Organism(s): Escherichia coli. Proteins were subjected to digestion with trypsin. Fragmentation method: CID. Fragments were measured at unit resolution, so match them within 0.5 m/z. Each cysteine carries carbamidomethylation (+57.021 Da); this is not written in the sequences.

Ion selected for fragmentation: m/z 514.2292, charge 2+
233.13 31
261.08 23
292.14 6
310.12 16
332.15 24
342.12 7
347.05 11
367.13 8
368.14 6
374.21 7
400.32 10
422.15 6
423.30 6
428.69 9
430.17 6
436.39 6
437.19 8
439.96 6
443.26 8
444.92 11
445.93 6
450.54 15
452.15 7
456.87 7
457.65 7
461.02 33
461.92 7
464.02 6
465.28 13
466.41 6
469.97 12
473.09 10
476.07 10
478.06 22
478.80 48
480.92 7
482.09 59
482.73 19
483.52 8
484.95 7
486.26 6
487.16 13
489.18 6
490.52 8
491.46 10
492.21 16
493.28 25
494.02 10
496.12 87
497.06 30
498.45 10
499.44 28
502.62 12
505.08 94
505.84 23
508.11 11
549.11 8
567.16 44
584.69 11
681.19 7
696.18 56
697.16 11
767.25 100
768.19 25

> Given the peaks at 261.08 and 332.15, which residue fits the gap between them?
The interval measures 71.07 and matches alanine (A), residue mass 71.04.

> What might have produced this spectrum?
M[Oxidation]IAEGYGDR 0.98

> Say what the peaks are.
y7 767.25
precursor-H2O^2+ 505.08
y6 696.18
y5 567.16
b4 461.02
a2 233.13
y7 isotope 768.19
b3 332.15
b2 261.08
y6 isotope 697.16
y3 347.05
y5-H2O 549.11
b4 isotope 461.92
b6 681.19

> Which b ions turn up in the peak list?
b2, b3, b4 and b6.

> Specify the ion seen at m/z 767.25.
The peak at m/z 767.25 belongs to y7, i.e. the last 7 residues (AEGYGDR), charge 1+.

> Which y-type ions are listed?
y3, y5, y6 and y7.

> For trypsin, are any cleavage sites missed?
Zero missed sites.